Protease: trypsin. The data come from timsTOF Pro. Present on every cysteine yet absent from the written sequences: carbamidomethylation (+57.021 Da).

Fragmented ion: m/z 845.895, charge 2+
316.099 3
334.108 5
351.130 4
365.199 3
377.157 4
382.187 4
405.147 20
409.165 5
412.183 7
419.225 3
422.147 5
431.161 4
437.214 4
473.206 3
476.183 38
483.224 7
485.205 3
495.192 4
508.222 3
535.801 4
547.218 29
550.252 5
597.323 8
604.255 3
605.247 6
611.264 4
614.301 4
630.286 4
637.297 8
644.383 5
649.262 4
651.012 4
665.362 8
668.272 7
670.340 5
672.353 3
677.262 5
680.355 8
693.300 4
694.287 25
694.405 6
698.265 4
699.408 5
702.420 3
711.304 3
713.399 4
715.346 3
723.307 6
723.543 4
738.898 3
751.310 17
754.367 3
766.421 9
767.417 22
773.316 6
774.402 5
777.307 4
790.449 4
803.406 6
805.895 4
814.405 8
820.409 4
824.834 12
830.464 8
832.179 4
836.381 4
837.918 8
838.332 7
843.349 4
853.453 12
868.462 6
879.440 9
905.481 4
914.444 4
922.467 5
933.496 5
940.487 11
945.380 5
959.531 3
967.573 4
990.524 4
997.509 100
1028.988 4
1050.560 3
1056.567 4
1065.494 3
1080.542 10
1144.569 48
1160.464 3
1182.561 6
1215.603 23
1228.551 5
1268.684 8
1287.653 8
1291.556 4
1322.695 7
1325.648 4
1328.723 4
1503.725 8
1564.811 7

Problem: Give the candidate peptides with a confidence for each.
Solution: ADM(+15.99)AAAFGSSPYM(+15.99)IVK
Estimated confidence: very high, 99%

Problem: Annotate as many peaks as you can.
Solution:
766.421 → y6
853.453 → y7
940.487 → y8
997.509 → y9
1144.569 → y10
1215.603 → y11
334.108 → b3
405.147 → b4
476.183 → b5
547.218 → b6
694.287 → b7
751.310 → b8
838.332 → b9
702.420 → y6-64
922.467 → y8-18
670.340 → y13-18^2
316.099 → b3-18
412.183 → b5-64
483.224 → b6-64
630.286 → b7-64
495.192 → int(SPYM(+15.99))

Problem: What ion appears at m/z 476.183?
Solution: Peak at m/z 476.183, assigned b5: the first 5 residues (ADMAA), charge 1+.

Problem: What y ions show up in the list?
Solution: y6, y7, y8, y9, y10 and y11.

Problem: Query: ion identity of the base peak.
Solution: m/z 997.509 is assigned as y9, that is, the last 9 residues (GSSPYMIVK), charge 1+.

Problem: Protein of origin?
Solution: Uncharacterized protein (AM587_10004340, A0A0W8CW84), residues 1711 to 1726 (not unique: other genes encoding it, 4).